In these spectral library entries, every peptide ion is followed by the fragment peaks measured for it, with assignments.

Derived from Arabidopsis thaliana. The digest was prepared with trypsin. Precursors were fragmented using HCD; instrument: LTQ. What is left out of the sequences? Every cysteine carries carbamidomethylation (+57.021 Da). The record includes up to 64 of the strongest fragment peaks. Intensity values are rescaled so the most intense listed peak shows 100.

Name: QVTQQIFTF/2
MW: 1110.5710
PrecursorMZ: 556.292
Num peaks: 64
101.071 10 a1
110.072 6
120.081 100 Imm-F
129.102 8
133.086 9
136.076 13
143.117 7
147.113 5
166.086 48 y1
169.133 10
171.113 6
175.119 15
181.096 4
183.112 10
187.144 6
197.128 10
199.180 32
200.139 10 a2
213.159 5
215.139 6
221.128 14
227.175 31
228.135 6 b2
229.155 5
230.113 8 int. TQ
233.165 6
242.150 6 int. QI
249.123 21 y2-H2O
249.159 14
253.130 5
257.124 5 int. QQ
267.133 35 y2
277.154 18
279.170 11
280.169 4
288.202 5
296.196 4
328.129 6
328.224 5
329.182 5 b3
358.172 12 int. TQQ
373.149 5
375.238 5
392.257 14
396.191 8 y3-H2O
401.285 5
433.776 7
441.211 11
457.239 6 b4
471.251 4
488.320 9
567.287 9 b5-H2O
568.276 8 b5-NH3
585.297 14 b5
587.388 17
627.349 9
644.372 10
655.340 5 y5
680.372 8 b6-H2O
681.365 7
686.456 8
698.385 6 b6
783.507 32
884.556 12
Estimated confidence: 99%

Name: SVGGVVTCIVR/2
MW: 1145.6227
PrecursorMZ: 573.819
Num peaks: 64
101.071 14
102.055 8
110.071 15
116.070 15
120.081 53
129.102 26
130.086 11
136.075 37
143.117 9
145.097 52
147.112 25
155.081 11
156.076 8
157.133 9
158.092 15 y1-NH3
159.112 100 a2
169.133 9
171.149 12
173.092 44
173.128 15
175.118 83 y1
183.149 9
185.128 9
187.107 27 b2
197.128 13
199.180 13
201.123 13
203.101 8
212.103 12
214.119 10 int. VGG
215.139 11
218.149 10
227.175 18
229.131 13
244.164 27
260.195 8
283.141 11 b4-H2O
298.139 11
301.150 11 b4
326.171 9
328.222 14
330.176 51
381.250 9
529.344 16
538.336 8
547.301 7 y4
555.360 15
556.349 34
584.320 10
618.371 8
648.350 21 y5
703.396 10
713.361 12
717.420 13
747.416 36 y6
752.385 10
753.384 11
794.408 9
816.496 11
828.386 15
830.508 8
913.554 8
960.525 52 y9
975.455 21
Estimated confidence: 99%